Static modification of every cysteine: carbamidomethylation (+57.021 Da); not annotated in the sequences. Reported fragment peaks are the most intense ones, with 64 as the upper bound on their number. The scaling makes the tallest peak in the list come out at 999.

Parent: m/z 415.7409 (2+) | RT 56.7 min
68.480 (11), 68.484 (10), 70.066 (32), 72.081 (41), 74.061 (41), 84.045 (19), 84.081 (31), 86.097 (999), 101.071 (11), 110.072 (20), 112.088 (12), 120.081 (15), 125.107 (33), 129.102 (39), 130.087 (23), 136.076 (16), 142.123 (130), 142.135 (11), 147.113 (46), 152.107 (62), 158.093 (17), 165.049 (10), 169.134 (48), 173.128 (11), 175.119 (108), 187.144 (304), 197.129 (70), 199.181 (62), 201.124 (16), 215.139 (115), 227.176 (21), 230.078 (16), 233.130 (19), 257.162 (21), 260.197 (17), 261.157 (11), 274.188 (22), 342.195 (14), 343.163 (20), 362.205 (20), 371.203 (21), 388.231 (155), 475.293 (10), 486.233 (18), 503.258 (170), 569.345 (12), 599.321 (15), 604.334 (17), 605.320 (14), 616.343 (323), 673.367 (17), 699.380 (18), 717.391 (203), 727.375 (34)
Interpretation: LTLDNVR
Probability: 99%
Modified residues: none; Mass error: +1.8 ppm; Matched intensity: 76%; Bond coverage: 6 of 6; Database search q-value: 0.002; Protein match: Acidic leucine-rich nuclear phosphoprotein 32-related protein 2 (T19H12.2, O01615); Protein positions: 98-104; Order not fixed by the main ion series: none
Peaks accounted for: {"Imm-V": 72.08, "Imm-T": 74.06, "Imm-L/I": 86.10, "Imm-R-NH3": 112.09, "y1-NH3": 158.09, "y1": 175.12, "a2": 187.14, "b2-H2O": 197.13, "b2": 215.14, "int. DN": 230.08, "y2-NH3": 257.16, "y2": 274.19, "int. LDN": 343.16, "y3-NH3": 371.20, "y3": 388.23, "y4-NH3": 486.23, "y4": 503.26, "y5-NH3": 599.32, "y5": 616.34, "y6-H2O": 699.38, "y6": 717.39}

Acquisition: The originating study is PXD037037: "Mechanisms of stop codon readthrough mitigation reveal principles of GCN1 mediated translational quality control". The study's record names Caenorhabditis elegans and Homo sapiens. Enzyme used for proteolysis: trypsin. These are HCD spectra acquired on Q Exactive HF.